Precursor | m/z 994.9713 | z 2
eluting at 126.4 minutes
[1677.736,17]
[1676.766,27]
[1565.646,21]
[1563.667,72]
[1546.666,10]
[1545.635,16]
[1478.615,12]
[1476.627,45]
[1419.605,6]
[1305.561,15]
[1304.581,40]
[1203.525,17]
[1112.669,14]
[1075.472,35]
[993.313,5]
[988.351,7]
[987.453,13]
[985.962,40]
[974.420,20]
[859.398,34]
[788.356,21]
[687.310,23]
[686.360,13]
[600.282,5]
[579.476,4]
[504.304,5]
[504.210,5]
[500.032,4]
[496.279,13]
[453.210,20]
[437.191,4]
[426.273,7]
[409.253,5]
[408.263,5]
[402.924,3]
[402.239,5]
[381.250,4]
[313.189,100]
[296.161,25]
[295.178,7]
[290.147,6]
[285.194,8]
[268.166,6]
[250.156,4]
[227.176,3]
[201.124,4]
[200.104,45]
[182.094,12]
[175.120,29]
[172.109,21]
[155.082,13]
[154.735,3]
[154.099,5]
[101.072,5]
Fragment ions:
y(1): 175.120
y(2): 290.147
y(3): 453.210
y(4): 600.282
y(5): 687.310
y(6): 788.356
y(7): 859.398
y(8): 974.420
y(9): 1075.472
y(10): 1203.525
y(11): 1304.581
y(12): 1419.605
y(13): 1476.627
y(14): 1563.667
y(15): 1676.766
b(2): 200.104
b(3): 313.189
b(4): 426.273
y(14)-H2O: 1545.635
b(2)-H2O: 182.094
b(3)-H2O: 295.178
b(3)-NH3: 296.161
b(4)-H2O: 408.263
b(5)-NH3: 496.279
a(1): 101.072
a(2): 172.109
a(3): 285.194
p-H2O++: 985.962
int. LS: 201.124
int. LL: 227.176
Top candidate: QALLSGDTQTDATSFYDR (confident, 99%)
Calculated monoisotopic mass: 1987.9123 Da
Mass error: +7.9 ppm
Intensity explained: 78%
Bond coverage: 16 of 17
From protein: Glucosidase 2 subunit beta (PRKCSH, P14314)
Position in protein: 254-271
Neutral mass: 1987.928 Da
Residues the ladder does not order: Q1-A2

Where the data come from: Material from Homo sapiens was analysed. Conditions of this sample: method: Q Exactive, LC-MS/MS. How were the ions fragmented? By HCD.